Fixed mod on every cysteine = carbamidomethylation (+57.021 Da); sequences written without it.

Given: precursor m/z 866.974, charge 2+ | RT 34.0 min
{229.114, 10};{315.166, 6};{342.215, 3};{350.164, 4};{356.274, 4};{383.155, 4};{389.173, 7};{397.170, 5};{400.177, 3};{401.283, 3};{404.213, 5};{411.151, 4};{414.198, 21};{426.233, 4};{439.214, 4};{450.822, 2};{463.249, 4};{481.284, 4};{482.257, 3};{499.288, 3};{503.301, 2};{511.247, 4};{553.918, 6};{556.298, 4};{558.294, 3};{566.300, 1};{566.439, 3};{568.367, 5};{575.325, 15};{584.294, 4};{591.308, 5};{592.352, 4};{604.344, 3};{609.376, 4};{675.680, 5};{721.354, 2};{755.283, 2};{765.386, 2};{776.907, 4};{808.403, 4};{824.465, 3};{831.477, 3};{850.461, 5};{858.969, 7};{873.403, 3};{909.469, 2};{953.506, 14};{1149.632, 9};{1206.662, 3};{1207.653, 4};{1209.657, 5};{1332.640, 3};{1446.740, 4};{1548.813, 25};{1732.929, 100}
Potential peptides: {"AINDLGPVETNAHLLR": "99%"}
PTMs: none
Elemental formula: C75H125N23O24
Theoretical neutral mass: 1731.9268 Da
Intensity explained: 58%
Bond coverage: 8 of 15
Protein: Glyceraldehyde 3-phosphate dehydrogenase (CCNA_03358, A0A0H3CEP3)
Location: 33-48
Protein's organism: Caulobacter vibrioides
Ion assignments:
{229.114, 10} (unassigned);{315.166, 6} (unassigned);{342.215, 3} (unassigned);{350.164, 4} (unassigned);{356.274, 4} (unassigned);{383.155, 4} (unassigned);{389.173, 7} (unassigned);{397.170, 5} (b4-NH3);{400.177, 3} (int NDLG);{401.283, 3} (y3);{404.213, 5} (unassigned);{411.151, 4} (unassigned);{414.198, 21} (b4);{426.233, 4} (unassigned);{439.214, 4} (unassigned);{450.822, 2} (unassigned);{463.249, 4} (unassigned);{481.284, 4} (unassigned);{482.257, 3} (unassigned);{499.288, 3} (unassigned);{503.301, 2} (unassigned);{511.247, 4} (unassigned);{553.918, 6} (unassigned);{556.298, 4} (unassigned);{558.294, 3} (unassigned);{566.300, 1} (b6-H2O);{566.439, 3} (unassigned);{568.367, 5} (unassigned);{575.325, 15} (y10++);{584.294, 4} (b6);{591.308, 5} (unassigned);{592.352, 4} (y5-NH3);{604.344, 3} (unassigned);{609.376, 4} (y5);{675.680, 5} (unassigned);{721.354, 2} (unassigned);{755.283, 2} (unassigned);{765.386, 2} (unassigned);{776.907, 4} (unassigned);{808.403, 4} (unassigned);{824.465, 3} (y7);{831.477, 3} (unassigned);{850.461, 5} (unassigned);{858.969, 7} (unassigned);{873.403, 3} (unassigned);{909.469, 2} (b9);{953.506, 14} (y8);{1149.632, 9} (y10);{1206.662, 3} (y11);{1207.653, 4} (unassigned);{1209.657, 5} (unassigned);{1332.640, 3} (b13);{1446.740, 4} (unassigned);{1548.813, 25} (y14);{1732.929, 100} (precursor)

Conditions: The sample material stems from Caulobacter vibrioides NA1000. Experimental condition: strain: NA1000; medium: PYE. The proteins underwent trypsin digestion. Instrument: timsTOF Pro.